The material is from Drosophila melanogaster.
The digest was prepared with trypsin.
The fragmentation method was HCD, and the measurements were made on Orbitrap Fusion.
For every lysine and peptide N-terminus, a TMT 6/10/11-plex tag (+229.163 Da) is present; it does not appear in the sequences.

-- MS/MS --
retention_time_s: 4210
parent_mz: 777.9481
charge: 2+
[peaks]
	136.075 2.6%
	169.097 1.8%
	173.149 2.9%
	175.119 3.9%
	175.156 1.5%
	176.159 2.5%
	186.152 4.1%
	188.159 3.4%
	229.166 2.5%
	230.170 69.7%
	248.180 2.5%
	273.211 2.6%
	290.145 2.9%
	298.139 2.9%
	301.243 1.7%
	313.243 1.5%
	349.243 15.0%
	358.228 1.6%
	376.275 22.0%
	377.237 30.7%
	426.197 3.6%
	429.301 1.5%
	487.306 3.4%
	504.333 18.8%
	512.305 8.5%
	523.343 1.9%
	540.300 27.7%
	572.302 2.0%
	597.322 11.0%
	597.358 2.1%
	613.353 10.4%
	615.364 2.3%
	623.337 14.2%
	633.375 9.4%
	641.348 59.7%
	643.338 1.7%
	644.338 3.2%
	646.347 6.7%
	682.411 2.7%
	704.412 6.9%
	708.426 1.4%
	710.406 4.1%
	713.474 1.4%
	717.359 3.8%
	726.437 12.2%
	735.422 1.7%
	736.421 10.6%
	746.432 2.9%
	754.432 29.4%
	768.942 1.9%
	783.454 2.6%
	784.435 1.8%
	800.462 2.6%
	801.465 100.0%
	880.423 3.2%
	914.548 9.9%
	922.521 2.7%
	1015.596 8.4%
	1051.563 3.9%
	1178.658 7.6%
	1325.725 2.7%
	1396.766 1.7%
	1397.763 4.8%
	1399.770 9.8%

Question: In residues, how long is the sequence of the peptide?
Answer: 9 residues.

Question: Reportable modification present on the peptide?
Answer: No, there is none to report.

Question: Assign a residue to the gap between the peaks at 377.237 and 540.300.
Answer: Taking the difference yields 163.063, in agreement with tyrosine (Y), residue mass 163.063.

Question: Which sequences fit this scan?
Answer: FYTIPAEQK (very high)

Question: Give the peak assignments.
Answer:
Imm-Y: 136.08
int PA: 169.10
tag ion: 230.17
int PAE: 298.14
a1: 349.24
y1: 376.28
b1: 377.24
int PAEQ: 426.20
y2-NH3: 487.31
y2: 504.33
a2: 512.31
b2: 540.30
a3: 613.35
y3-H2O: 615.36
b3-H2O: 623.34
y3: 633.38
b3: 641.35
y4: 704.41
a4: 726.44
b4-H2O: 736.42
b4: 754.43
parent-H2O^2: 768.94
y5-H2O: 783.45
y5-NH3: 784.44
y5: 801.47
y6: 914.55
b6: 922.52
y7: 1015.60
b7: 1051.56
y8: 1178.66

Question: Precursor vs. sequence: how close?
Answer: Theory gives m/z 777.9502; the error is then -2.7 ppm.

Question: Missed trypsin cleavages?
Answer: Missed cleavages: none.

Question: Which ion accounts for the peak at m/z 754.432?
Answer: That peak, m/z 754.432, is b4: the first 4 residues (FYTI), charge 1+.

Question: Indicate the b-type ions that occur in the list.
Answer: b1, b2, b3, b4, b6 and b7.